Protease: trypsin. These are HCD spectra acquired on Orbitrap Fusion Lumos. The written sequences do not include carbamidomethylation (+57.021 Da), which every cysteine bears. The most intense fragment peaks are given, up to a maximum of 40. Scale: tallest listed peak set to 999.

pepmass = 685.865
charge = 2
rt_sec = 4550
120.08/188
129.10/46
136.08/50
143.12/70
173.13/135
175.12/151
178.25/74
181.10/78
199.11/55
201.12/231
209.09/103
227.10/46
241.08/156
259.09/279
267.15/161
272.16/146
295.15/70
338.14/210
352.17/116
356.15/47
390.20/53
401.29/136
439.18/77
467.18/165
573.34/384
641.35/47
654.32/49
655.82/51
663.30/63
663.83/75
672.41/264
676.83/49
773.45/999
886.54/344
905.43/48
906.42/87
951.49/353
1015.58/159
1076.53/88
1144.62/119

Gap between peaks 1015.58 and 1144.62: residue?
The distance between the peaks is 129.04, which fits the residue mass of glutamate (E), 129.04.

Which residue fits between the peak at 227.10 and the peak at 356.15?
Observed difference: 129.05. Matching residue: glutamate (E). Residue mass: 129.04.

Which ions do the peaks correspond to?
175.12 is y1, 401.29 is y3, 573.34 is y5, 672.41 is y6, 773.45 is y7, 886.54 is y8, 1015.58 is y9, 1144.62 is y10, 227.10 is b2, 356.15 is b3, 209.09 is b2-H2O, 338.14 is b3-H2O, 467.18 is b4-H2O, 199.11 is a2, 173.13 is int. TV-CO, 201.12 is int. TV, 241.08 is int. EE-H2O, 259.09 is int. EE

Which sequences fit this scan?
EPEEITVGDIIR (very high, 99%)

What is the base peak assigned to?
Identity of m/z 773.45: y7 - the last 7 residues (TVGDIIR), charge 1+.

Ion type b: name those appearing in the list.
b2 and b3.

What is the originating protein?
Transcriptional regulator, BadM/Rrf2 family (Moth_1653, Q2RHY4), residues 70 to 81.